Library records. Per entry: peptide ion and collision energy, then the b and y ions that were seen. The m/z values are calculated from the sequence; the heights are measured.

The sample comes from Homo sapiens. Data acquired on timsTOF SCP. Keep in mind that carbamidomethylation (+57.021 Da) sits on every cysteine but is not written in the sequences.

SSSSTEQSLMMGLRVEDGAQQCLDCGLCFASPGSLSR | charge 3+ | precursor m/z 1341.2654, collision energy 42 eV
375.235[512] (y3)
450.183[477] (b5)
519.289[221] (y5)
616.341[395] (y6)
703.373[1000] (y7)
707.284[593] (b7)
774.410[674] (y8)
964.427[744] (y17^2)

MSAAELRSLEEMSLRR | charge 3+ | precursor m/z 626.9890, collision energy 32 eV
331.220[690] (y2)
331.692[290] (y5^2)
361.154[200] (b4)
380.195[1000] (b7^2)
396.213[400] (y6^2)
444.304[230] (y3)
490.197[640] (b5)
531.336[640] (y4)
560.793[800] (y9^2)
603.281[470] (b6)
638.843[690] (y10^2)
662.377[440] (y5)
695.385[500] (y11^2)
718.331[340] (b13^2)
759.906[270] (y12^2)
795.425[970] (y13^2)
830.944[840] (y14^2)
846.414[820] (b8)
874.460[660] (y15^2)
920.462[110] (y7)
1088.541[410] (b10)
1217.583[210] (b11)

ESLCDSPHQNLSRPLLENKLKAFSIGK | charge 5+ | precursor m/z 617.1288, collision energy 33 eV
276.163[1000] (y5^2)
317.218[388] (y3)
404.250[271] (y4)
432.271[235] (y8^2)
496.319[894] (y9^2)
551.319[600] (y5)
605.224[553] (b5)
617.861[706] (y11^2)
622.356[412] (y6)
674.403[953] (y12^2)
750.451[353] (y7)
779.472[412] (y14^2)
811.373[141] (b14^2)
857.522[106] (y15^2)
863.535[129] (y8)
957.580[529] (y17^2)
1014.602[577] (y18^2)
1078.631[824] (y19^2)

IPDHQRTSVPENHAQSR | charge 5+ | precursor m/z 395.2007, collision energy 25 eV
299.656[496] (y5^2)
374.198[467] (b6^2)
390.210[348] (y3)
421.199[622] (y7^2)
461.247[1000] (y4)
468.238[526] (b8^2)
469.726[741] (y8^2)
598.306[852] (y5)
712.349[296] (y6)
841.391[200] (y7)

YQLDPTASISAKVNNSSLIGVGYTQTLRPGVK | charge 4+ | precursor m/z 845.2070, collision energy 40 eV
292.129[1000] (b2)
335.224[208] (y6^2)
385.748[422] (y7^2)
400.255[256] (y4)
405.213[119] (b3)
449.777[258] (y8^2)
500.301[128] (y9^2)
520.240[128] (b4)
556.357[208] (y5)
581.833[25] (y10^2)
610.343[133] (y11^2)
617.293[111] (b5)
659.878[231] (y12^2)
669.441[114] (y6)
688.388[328] (y13^2)
718.341[128] (b6)
744.930[222] (y14^2)
770.488[183] (y7)
789.378[142] (b7)
844.988[92] (y16^2)
888.504[111] (y17^2)
898.547[167] (y8)
945.526[58] (y18^2)
999.595[67] (y9)
1108.582[214] (b22^2)
1116.129[175] (y21^2)
1151.647[53] (y22^2)
1162.658[53] (y10)
1219.679[94] (y11)
1375.769[31] (y13)

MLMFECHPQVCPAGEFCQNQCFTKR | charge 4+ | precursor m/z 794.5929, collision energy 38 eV
245.132[1000] (b2)
303.214[427] (y2)
376.172[239] (b3)
404.262[573] (y3)
477.235[521] (y7^2)
523.241[325] (b4)
541.264[333] (y8^2)
551.330[453] (y4)
621.279[479] (y9^2)
652.283[179] (b5)
694.814[342] (y10^2)
711.361[479] (y5)
717.295[359] (b11^2)
787.846[556] (y12^2)
801.340[171] (b13^2)
812.314[85] (b6)
839.419[461] (y6)
871.891[564] (y14^2)
951.906[350] (y15^2)
953.462[590] (y7)
1081.521[367] (y8)
1113.996[299] (y18^2)

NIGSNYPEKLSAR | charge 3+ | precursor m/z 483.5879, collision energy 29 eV
285.156[217] (b3)
287.687[217] (y5^2)
333.188[644] (y3)
372.188[164] (b4)
400.735[612] (y7^2)
446.272[713] (y4)
482.267[273] (y8^2)
539.288[150] (y9^2)
574.367[602] (y5)
582.804[493] (y10^2)
602.304[406] (b11^2)
611.315[1000] (y11^2)
667.857[147] (y12^2)
703.410[413] (y6)
800.462[955] (y7)
963.526[38] (y8)

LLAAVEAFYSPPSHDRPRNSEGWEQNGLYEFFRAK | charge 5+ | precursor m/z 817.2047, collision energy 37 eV
227.175[251] (b2)
261.163[154] (y4^2)
298.213[1000] (b3)
334.698[417] (y5^2)
369.250[720] (b4)
374.251[200] (y3)
399.219[349] (y6^2)
468.318[726] (b5)
480.751[469] (y7^2)
521.319[446] (y4)
565.803[280] (y9^2)
597.361[143] (b6)
668.388[731] (y5)
668.398[263] (b7)
797.430[543] (y6)
815.466[217] (b8)
844.415[332] (y13^2)
872.926[440] (y14^2)
877.947[303] (b16^2)
937.447[200] (y15^2)
960.494[428] (y7)
1130.599[269] (y9)
1244.642[57] (y10)
1372.701[154] (y11)

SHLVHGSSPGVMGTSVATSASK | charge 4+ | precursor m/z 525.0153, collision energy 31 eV
338.182[464] (b3)
359.685[457] (b7^2)
392.214[486] (y4)
403.201[886] (b8^2)
437.251[407] (b4)
480.238[864] (b10^2)
493.262[657] (y5)
529.773[921] (b11^2)
564.299[1000] (y6)
574.310[64] (b5)
595.293[564] (b12^2)
663.367[150] (y7)
690.345[243] (y15^2)
718.363[379] (b7)
750.399[628] (y8)
805.395[214] (b8)
959.469[414] (b10)

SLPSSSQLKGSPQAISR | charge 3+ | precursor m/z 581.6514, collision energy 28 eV
262.151[245] (y2)
375.235[277] (y3)
385.208[186] (b4)
446.272[257] (y4)
472.270[174] (y9^2)
574.331[87] (y5)
585.312[253] (b12^2)
636.357[296] (y12^2)
671.383[182] (y6)
679.873[435] (y13^2)
723.389[316] (y14^2)
758.416[40] (y7)
771.915[1000] (y15^2)
815.437[387] (y8)
943.532[265] (y9)
1056.616[55] (y10)

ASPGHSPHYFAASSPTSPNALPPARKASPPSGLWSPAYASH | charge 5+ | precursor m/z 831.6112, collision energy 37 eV
243.109[257] (y2)
256.129[64] (b3)
314.146[536] (y3)
323.153[700] (y6^2)
366.669[1000] (y7^2)
450.210[493] (b5)
459.709[329] (y8^2)
467.712[521] (b9^2)
477.209[479] (y4)
516.251[593] (y9^2)
537.242[357] (b6)
541.246[450] (b10^2)
548.246[271] (y5)
576.765[421] (b11^2)
612.283[586] (b12^2)
645.299[300] (y6)
655.799[571] (b13^2)
685.330[457] (y13^2)
699.315[471] (b14^2)
732.331[636] (y7)
771.353[179] (b8)
841.882[279] (b17^2)
918.410[307] (y8)
1039.034[386] (y20^2)
1039.490[300] (b21^2)
1081.485[600] (b10)
1152.522[300] (b11)

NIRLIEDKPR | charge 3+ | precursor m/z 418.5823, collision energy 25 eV
200.637[141] (y3^2)
228.134[115] (b2)
258.150[18] (y4^2)
272.172[449] (y2)
370.227[203] (b6^2)
379.214[188] (y6^2)
384.235[1000] (b3)
400.267[544] (y3)
497.319[589] (b4)
513.806[314] (y8^2)
515.294[544] (y4)
540.314[109] (b9^2)
570.348[339] (y9^2)
610.404[204] (b5)
644.336[524] (y5)
739.446[108] (b6)
757.420[144] (y6)
854.473[102] (b7)
870.504[120] (y7)

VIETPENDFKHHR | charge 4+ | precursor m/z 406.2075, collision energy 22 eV
312.178[750] (y2)
362.704[909] (y5^2)
420.217[1000] (y6^2)
443.250[466] (b4)
449.237[239] (y3)
477.239[841] (y7^2)
541.760[898] (y8^2)
577.332[216] (y4)
705.331[568] (y11^2)
724.400[386] (y5)